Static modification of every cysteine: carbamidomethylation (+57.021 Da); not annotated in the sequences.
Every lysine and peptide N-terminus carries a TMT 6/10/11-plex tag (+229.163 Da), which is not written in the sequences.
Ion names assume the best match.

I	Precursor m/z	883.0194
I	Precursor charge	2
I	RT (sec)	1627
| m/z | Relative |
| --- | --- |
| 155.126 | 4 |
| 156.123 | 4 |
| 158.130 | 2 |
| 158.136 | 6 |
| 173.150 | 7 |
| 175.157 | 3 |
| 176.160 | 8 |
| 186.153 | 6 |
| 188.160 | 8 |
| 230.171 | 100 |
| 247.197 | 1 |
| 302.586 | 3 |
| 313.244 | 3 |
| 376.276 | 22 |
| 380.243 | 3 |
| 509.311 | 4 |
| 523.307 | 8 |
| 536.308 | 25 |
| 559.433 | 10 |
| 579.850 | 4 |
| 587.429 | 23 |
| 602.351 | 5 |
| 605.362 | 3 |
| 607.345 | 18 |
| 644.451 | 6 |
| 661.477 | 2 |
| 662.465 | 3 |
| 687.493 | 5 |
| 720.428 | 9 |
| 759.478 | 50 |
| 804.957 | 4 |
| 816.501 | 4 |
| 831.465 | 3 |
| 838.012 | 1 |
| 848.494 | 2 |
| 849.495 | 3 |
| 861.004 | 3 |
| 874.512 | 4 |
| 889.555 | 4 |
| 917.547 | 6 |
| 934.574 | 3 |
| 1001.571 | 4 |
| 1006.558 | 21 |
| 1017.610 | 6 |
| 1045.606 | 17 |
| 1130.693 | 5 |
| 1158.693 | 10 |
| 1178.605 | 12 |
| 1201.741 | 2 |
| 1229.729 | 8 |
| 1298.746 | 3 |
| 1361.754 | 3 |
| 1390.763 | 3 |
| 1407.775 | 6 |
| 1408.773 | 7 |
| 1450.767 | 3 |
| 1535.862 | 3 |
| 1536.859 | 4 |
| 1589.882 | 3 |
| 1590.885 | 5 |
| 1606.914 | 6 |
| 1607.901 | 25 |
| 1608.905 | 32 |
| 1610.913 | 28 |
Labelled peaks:
mz,ion
376.276,y1
536.308,y2
607.345,y3
720.428,y4
848.494,y5
1006.558,y7
1178.605,y9
587.429,b1
644.451,b2
759.478,b3
816.501,b4
917.547,b5
1045.606,b6
523.307,b6^2+
1158.693,b7
579.850,b7^2+
1229.729,b8
831.465,y5-NH3
559.433,a1
889.555,a5
1017.610,a6
1130.693,a7
1201.741,a8
874.512,precursor-NH3^2+
230.171,whole tag
Ranked matches: {"KGDGTQLACK": "99%"}
Mods: only the fixed ones
Molecular formula: C67[13C]12H136N17[15N]3O22S
Precursor error: +4.0 ppm
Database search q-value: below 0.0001
Source protein: Titin (Ttn, A2ASS6)
Protein positions: 5201-5210
Taxon: Mus musculus

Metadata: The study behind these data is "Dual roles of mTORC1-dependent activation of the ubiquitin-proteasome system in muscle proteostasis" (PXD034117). Sample from Mus musculus. Sample conditions: material: skeletal muscle. Proteins were cut into peptides with trypsin. The measurements were made on Q Exactive HF.